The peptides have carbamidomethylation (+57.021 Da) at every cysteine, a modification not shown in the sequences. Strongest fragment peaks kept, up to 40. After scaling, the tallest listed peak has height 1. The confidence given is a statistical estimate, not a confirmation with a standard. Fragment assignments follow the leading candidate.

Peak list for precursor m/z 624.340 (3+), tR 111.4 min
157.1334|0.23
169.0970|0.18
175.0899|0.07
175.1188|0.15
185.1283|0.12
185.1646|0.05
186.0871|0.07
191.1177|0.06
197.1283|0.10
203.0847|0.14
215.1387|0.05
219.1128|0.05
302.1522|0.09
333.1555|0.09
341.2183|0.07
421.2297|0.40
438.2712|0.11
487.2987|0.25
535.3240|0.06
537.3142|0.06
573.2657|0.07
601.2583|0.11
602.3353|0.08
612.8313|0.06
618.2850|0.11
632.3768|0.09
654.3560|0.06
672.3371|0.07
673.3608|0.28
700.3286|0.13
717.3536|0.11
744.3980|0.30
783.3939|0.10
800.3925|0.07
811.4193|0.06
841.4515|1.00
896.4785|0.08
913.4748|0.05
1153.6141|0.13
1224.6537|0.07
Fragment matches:
  841.45 y8
  421.23 y8^2+
  744.40 y7
  673.36 y6
  487.30 y4
  169.10 internal PA
  175.12 y1
  700.33 b7-NH3
  717.35 b7
  618.29 b6
  601.26 b6-NH3
  197.13 internal VP
  913.47 b9-H2O
  215.14 internal IT
Peptide: AGFDNLVITVPAADNVVR, fairly confident
Modified residues: none | Chemical formula: C83H135N23O26 | Calculated mass: 1869.9949 Da | Share of listed intensity explained: 59% | Cleavages seen: 7 of 17 | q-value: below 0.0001 | Protein's organism: Ruegeria pomeroyi | Precursor neutral mass: 1869.998 Da
Probable co-eluting peptide: ALFANMAGSLIEHEQIK [z=3] - b2 185.13, y5 654.36, y6 783.39, y7 896.48, y10 1153.61, y11 1224.65

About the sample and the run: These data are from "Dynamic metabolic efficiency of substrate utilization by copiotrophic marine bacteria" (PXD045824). Organisms in this study: Alteromonas macleodii and Ruegeria pomeroyi DSS-3. Sample details: strain: DSS-3; material: cells; medium: glucose + acetate. The proteins were cleaved with trypsin. Instrument = Orbitrap Fusion.